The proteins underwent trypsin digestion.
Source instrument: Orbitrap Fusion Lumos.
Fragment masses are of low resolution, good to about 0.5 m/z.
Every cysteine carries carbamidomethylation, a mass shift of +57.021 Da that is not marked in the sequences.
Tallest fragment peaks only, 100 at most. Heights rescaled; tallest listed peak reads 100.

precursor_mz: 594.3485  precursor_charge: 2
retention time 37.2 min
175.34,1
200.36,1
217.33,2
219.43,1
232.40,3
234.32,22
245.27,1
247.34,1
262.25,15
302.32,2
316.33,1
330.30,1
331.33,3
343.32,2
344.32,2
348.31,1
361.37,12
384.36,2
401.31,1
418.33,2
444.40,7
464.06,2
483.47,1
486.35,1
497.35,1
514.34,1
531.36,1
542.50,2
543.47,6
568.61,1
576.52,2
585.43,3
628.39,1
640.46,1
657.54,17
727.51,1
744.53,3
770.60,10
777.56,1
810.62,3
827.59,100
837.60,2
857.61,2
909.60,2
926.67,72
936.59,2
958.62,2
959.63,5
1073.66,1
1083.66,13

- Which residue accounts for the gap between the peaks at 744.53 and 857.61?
  The residue matching the gap of 113.08 is leucine or isoleucine (L/I), residue mass 113.08.

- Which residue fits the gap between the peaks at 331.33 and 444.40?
  Here the gap is 113.07, a match for leucine or isoleucine (L/I) with its residue mass of 113.08.

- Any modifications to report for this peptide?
  None.

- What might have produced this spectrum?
  1) NFVGLNVLVGR (near certain)

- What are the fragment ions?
  232.40: y2
331.33: y3
444.40: y4
543.47: y5
657.54: y6
770.60: y7
827.59: y8
926.67: y9
262.25: b2
361.37: b3
744.53: b7
857.61: b8
810.62: y8-NH3
343.32: b3-H2O
234.32: a2
585.43: p-H2O^2+

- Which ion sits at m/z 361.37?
  The peak at m/z 361.37 is b3: the first 3 residues (NFV), charge 1+.

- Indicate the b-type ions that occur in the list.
  b2, b3, b7 and b8.